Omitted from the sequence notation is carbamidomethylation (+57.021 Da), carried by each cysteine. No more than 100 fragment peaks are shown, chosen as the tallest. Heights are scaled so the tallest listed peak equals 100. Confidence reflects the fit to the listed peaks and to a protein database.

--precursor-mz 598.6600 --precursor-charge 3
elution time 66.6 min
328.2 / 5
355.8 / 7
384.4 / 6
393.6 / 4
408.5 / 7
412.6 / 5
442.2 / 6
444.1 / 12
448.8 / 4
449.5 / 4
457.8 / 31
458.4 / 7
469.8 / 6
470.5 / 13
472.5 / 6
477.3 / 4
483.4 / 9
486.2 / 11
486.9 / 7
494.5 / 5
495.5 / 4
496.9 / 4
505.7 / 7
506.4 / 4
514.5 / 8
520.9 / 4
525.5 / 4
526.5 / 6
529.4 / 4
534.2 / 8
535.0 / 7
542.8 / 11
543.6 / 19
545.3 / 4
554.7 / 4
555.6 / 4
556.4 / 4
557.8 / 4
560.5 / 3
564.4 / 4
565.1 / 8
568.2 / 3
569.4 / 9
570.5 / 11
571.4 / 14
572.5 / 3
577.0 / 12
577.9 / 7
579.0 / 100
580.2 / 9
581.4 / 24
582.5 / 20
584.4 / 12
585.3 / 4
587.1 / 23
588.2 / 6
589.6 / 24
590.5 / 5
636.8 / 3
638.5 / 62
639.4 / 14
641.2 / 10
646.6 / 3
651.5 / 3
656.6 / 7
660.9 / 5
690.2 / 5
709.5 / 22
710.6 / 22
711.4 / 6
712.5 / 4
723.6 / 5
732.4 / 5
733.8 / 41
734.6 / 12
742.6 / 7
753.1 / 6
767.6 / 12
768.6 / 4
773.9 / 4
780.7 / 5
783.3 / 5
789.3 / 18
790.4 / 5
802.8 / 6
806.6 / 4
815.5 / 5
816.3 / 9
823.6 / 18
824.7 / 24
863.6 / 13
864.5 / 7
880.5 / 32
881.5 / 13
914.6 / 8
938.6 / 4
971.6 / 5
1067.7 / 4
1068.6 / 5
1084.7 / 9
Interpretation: GARVVVQGFGNAGSYLAK (0.99)
PTMs: none | Formula: C80H128N24O23 | Calculated mass: 1792.9584 Da | Precursor error: -0.1 ppm | Share of listed intensity explained: 45% | Taxon: Bacillus subtilis | Order not fixed by the main ion series: G1-V5, V6-Q7, Y15-L16, A17-K18
Fragment assignments: {"494.5": "y(4)", "581.4": "y(5) +S", "638.5": "y(6) +G", "709.5": "y(7) +A", "823.6": "y(8) +N", "880.5": "y(9) +G", "1084.7": "y(11) +GF", "483.4": "b(5)", "710.6": "b(7) +VQ", "767.6": "b(8) +G", "914.6": "b(9) +F", "457.8": "b(9)^2", "971.6": "b(10) +G", "543.6": "b(11)^2 +N", "579.0": "b(12)^2 +A", "789.3": "b(16)^2", "824.7": "b(17)^2 or y(16)-18^2", "639.4": "y(6)+i", "711.4": "b(7)+i", "768.6": "b(8)+i", "881.5": "y(9)+i"}

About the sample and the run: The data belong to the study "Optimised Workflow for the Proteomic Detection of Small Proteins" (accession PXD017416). Sample origin: Bacillus subtilis subsp. subtilis str. 168. Experimental condition: strain: 168 trp+; material: cells; extract: Lys-C digest; method: LTQ Orbitrap Elite, CID. These are CID spectra. Fragment m/z values are accurate only to about 0.5.